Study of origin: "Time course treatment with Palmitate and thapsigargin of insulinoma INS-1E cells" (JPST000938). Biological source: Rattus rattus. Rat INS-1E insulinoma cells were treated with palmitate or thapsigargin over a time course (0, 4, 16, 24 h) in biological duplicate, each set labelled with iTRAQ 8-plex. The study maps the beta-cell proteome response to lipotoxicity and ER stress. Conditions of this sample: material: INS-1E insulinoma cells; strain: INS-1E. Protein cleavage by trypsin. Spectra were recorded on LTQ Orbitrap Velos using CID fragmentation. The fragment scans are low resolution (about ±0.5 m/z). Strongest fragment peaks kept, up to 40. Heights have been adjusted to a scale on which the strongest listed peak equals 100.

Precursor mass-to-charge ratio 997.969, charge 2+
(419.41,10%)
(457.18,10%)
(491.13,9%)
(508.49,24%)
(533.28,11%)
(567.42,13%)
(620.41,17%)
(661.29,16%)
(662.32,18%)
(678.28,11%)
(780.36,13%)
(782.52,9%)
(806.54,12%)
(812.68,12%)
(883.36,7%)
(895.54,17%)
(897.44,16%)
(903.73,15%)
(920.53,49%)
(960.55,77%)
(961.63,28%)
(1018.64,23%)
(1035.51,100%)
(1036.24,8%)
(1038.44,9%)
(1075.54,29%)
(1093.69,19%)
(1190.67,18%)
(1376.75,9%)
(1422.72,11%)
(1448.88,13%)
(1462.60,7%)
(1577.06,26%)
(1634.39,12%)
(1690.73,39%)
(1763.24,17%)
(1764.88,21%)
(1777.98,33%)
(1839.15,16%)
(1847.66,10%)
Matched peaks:
661.29,y7
960.55,y10 +GLE
1075.54,y11 +N(+0.98)
1190.67,y12 +D
1462.60,y15 +SGQ
419.41,b2 +(+304.21)-GG
533.28,b4 +GG
620.41,b5 +S
920.53,b8 +GQD
1035.51,b9 +N(+0.98)
961.63,y10 isotope
Matches:
  (+304.21)-GGGGSGQDN(+0.98)GLEGLGSDGR (prob. 99%)
Mods: an iTRAQ 8-plex tag on the N-terminus and deamidation on N9; Chemical formula: C71[13C]7H127N26[15N]O34; Matched intensity: 44%; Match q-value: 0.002; Neutral mass: 1993.923 Da; Order taken from the database: G1-G2, G6-Q7, G10-E12, G13-R19